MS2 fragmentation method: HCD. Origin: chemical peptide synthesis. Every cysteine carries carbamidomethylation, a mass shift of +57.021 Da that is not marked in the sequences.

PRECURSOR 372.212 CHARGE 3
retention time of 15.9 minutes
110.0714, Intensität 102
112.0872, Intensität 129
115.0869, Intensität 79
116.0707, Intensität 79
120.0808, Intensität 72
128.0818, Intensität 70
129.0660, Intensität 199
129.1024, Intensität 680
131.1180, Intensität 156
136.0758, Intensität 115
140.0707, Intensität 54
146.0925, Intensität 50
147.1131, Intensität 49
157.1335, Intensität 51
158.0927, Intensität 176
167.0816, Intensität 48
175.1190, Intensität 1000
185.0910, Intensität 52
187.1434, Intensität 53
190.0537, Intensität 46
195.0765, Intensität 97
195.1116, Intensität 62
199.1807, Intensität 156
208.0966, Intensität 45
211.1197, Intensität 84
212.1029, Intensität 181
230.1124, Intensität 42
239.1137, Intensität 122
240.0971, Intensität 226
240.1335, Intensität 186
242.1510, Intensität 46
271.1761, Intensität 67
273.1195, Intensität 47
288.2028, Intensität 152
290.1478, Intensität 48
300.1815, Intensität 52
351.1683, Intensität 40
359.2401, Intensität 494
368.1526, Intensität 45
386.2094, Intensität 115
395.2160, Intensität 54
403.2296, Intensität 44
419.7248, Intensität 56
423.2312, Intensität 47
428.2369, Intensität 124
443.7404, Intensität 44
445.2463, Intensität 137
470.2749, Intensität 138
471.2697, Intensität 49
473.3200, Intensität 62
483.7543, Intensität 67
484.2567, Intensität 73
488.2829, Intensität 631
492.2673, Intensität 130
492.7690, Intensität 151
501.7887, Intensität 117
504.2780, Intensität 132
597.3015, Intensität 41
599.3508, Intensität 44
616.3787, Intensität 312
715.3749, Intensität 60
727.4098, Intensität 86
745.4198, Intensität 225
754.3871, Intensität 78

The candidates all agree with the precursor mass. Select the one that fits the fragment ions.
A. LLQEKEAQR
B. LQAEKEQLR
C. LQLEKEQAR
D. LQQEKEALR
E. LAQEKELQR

Option D. Matched fragment ions of the b and y series: 1 for A, 3 for B, 2 for C, 7 for D and 1 for E.

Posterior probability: 99%
Peak labels:
175.1190: y1 +R
288.2028: y2 +L
359.2401: y3 +A
488.2829: y4 +E
616.3787: y5 +K
745.4198: y6 +E
242.1510: b2 +LQ
158.0927: y1-NH3
271.1761: y2-NH3
470.2749: y4-H2O
599.3508: y5-NH3
300.1815: y5-NH3^2
727.4098: y6-H2O
428.2369: y7-H2O^2
492.2673: y8-H2O^2
112.0872: R-NH3 immonium
492.7690: y8-H2O^2+i